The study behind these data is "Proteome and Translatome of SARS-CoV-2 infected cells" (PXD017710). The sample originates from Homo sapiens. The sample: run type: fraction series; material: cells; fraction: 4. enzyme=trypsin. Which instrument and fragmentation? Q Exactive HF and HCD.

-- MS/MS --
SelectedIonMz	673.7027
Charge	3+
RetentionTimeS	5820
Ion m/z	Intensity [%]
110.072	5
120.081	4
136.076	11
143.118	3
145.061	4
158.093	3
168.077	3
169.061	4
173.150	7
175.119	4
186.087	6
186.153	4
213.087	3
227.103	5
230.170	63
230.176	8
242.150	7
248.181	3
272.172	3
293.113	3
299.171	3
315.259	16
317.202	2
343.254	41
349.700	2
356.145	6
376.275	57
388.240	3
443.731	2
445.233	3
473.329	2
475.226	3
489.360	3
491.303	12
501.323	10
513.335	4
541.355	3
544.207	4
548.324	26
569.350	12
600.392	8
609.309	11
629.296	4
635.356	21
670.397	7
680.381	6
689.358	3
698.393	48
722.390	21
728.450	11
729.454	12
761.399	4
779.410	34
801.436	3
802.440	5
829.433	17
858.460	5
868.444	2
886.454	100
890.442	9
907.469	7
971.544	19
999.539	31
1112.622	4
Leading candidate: [TMT6plex]-LPEEMGLLQGSSGDK[TMT6plex] (confidence 0.99)
Modifications: a TMT 6/10/11-plex tag on the N-terminus and a TMT 6/10/11-plex tag on K15 | Elemental formula: C81[13C]8H149N19[15N]2O29S | Calculated monoisotopic mass: 2018.0760 Da | Precursor mass error: +5.1 ppm | Matched intensity: 80% | Cleavages seen: 13 of 14 | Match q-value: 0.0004 | Species: Homo sapiens | Neutral mass: 2018.086 Da
Peak labels: 886.454: b(6), 230.170: intact tag, 376.275: y(1), 698.393: b(4), 343.254: b(1), 779.410: y(6), 999.539: b(7), 548.324: y(3), 635.356: y(4), 722.390: y(5), 971.544: a(7), 829.433: b(5), 315.259: a(1), 569.350: b(3), 491.303: y(2), 890.442: y(7)-NH3, 242.150: internal LQ, 907.469: y(7), 670.397: a(4), 680.381: b(4)-H2O, 356.145: internal PEE, 186.087: internal QG, 858.460: a(6), 227.103: internal PE, 761.399: y(6)-H2O, 1112.622: b(8), 145.061: internal GS, 544.207: internal PEEMG, 445.233: y(7)-H2O++, 801.436: a(5), 158.093: internal QG-CO, 299.171: internal LQG, 541.355: a(3), 868.444: b(6)-H2O